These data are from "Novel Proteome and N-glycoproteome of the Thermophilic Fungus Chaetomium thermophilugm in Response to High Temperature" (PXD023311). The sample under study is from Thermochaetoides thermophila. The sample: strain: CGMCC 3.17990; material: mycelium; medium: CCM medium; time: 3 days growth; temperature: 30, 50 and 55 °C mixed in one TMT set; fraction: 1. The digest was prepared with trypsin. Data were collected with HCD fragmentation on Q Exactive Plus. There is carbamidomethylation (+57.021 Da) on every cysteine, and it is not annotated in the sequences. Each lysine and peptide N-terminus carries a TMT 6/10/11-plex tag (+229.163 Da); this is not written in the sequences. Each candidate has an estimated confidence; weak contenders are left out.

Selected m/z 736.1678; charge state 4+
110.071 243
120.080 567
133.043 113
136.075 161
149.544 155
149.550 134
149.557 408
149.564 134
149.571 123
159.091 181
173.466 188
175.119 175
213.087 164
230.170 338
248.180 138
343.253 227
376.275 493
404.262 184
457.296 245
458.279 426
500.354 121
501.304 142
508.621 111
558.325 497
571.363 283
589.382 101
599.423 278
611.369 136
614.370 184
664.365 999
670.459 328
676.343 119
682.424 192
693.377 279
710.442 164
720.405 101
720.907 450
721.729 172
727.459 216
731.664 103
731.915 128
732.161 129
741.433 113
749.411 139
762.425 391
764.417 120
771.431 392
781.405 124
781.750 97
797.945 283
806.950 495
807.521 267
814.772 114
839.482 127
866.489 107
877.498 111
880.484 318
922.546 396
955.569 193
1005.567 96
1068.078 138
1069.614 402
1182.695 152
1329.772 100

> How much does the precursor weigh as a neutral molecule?
By the relation M = (m/z − 1.00728) × 4, M is 2940.642 Da.

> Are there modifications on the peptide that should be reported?
No, nothing to report.

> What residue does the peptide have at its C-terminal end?
It is arginine (R).

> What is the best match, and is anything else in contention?
1. KSPTENPDITAFLFDHAVLLVR [99%]

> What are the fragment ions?
175.119: y_1
500.354: y_4
599.423: y_5
670.459: y_6
807.521: y_7
404.262: y_7²⁺
922.546: y_8
1069.614: y_9
1182.695: y_10
1329.772: y_11
501.304: b_5²⁺
558.325: b_6²⁺
664.365: b_8²⁺
720.907: b_9²⁺
771.431: b_10²⁺
806.950: b_11²⁺
880.484: b_12²⁺
1068.078: b_15²⁺
781.750: b_17³⁺
814.772: b_18³⁺
762.425: b_10-H2O²⁺
797.945: b_11-H2O²⁺
731.664: precursor-H2O⁴⁺
731.915: precursor-NH3⁴⁺
213.087: internal PD
110.071: immonium H
120.080: immonium F
230.170: whole tag
732.161: precursor-NH3⁴⁺+i
Likely interfering peptide: NIPGVETCPVDALNLLQLAPGGHLGR/4 at m/z 735.90, with b_2 457.296, b_4 611.369, y_7 693.377, b_5 710.442, y_8 764.417, b_6 839.482, y_9 877.498